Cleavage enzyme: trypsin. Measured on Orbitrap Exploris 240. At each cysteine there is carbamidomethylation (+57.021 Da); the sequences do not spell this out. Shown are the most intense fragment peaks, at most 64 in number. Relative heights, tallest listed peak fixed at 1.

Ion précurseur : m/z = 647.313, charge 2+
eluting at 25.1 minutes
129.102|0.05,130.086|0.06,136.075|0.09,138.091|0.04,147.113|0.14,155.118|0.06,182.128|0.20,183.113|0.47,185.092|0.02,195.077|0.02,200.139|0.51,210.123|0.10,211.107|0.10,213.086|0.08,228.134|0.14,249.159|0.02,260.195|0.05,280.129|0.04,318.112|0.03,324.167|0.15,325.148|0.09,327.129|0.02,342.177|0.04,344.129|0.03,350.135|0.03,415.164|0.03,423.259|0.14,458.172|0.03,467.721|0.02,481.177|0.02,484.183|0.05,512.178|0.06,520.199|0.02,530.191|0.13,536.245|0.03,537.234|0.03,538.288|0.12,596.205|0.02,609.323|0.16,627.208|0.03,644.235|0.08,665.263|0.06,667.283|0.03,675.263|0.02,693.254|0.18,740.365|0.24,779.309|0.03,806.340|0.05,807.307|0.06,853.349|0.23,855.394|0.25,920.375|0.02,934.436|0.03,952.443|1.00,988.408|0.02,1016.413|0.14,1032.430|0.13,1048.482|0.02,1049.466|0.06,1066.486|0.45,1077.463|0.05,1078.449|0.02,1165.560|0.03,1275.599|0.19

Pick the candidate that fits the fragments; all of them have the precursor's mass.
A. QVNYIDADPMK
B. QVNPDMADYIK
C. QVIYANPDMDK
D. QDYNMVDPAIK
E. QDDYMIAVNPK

(B)
Matched b and y ions by option: 6 for A, 12 for B, 4 for C, 3 for D and 2 for E.

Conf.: high, 99%
Assigned peaks:
129.102 y1-H2O
130.086 y1-NH3
136.075 immonium Y
147.113 y1
185.092 internal-PD-CO
200.139 a2
210.123 b2-H2O
211.107 b2-NH3
213.086 internal-PD
228.134 b2
260.195 y2
318.112 internal-DMA
324.167 b3-H2O
325.148 b3-NH3
327.129 internal-NPD
342.177 b3
344.129 internal-PDM
350.135 internal-ADY
415.164 internal-PDMA
423.259 y3
458.172 internal-NPDM
467.721 y8-H2O++
481.177 internal-MADY
530.191 internal-PDMAD
536.245 b5-H2O
537.234 b5-NH3
538.288 y4
609.323 y5
667.283 b6-H2O
693.254 internal-PDMADY
740.365 y6
853.349 b8-H2O
855.394 y7
934.436 y8-H2O
952.443 y8
1016.413 b9-H2O
1048.482 y9-H2O
1049.466 y9-NH3
1066.486 y9
1165.560 y10